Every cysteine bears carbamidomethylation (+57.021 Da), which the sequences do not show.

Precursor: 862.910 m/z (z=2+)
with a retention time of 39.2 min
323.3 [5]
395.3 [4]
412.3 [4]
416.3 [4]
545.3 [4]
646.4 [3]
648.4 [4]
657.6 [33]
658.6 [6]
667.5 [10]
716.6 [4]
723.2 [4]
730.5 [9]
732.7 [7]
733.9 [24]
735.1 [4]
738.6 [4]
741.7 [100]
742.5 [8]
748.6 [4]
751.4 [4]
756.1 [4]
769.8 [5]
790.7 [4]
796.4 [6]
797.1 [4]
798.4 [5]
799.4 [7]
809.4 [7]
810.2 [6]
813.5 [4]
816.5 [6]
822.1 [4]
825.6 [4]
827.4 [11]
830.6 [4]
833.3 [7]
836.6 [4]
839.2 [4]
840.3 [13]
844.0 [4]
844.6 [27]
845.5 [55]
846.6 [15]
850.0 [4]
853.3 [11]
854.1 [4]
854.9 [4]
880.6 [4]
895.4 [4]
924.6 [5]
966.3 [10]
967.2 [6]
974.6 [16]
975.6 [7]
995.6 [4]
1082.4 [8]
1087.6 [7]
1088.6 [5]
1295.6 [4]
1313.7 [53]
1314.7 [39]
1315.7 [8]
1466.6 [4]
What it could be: {"ENPAPELEN[Deamidated]GQEQLR": "99%"}
Calculated monoisotopic mass: 1723.8013 Da
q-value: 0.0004
Protein match: G protein-regulated inducer of neurite outgrowth 3 (Gprin3, Q8BWS5)
Protein positions: 337-351
Organism: Mus musculus
Order taken from the database: E1-N2, P3-A4, P5-E6, G10-Q11, Q13-R15
Peak labels:
323.3,b3-18
395.3,b4-17
412.3,b4
416.3,y3
545.3,y4
657.6,y11^2+
730.5,y6
741.7,y13^2+
751.4,b7
827.4,y7-18
845.5,y7
846.6,y7 isotope
880.6,b8
974.6,y8
975.6,y8 isotope
995.6,b9
1087.6,y9
1088.6,y9 isotope
1295.6,y11-18
1313.7,y11
1314.7,y11 isotope

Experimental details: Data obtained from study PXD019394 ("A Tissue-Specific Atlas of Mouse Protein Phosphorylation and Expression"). The sample material stems from Mus musculus. Sample details: run type: fraction series; material: brain; extract: whole proteome, in-gel tryptic digest; fraction: 5. enzyme=trypsin. Instrument used: LTQ Orbitrap. Fragmentation used: CID. Fragment masses are of low resolution, good to about 0.5 m/z.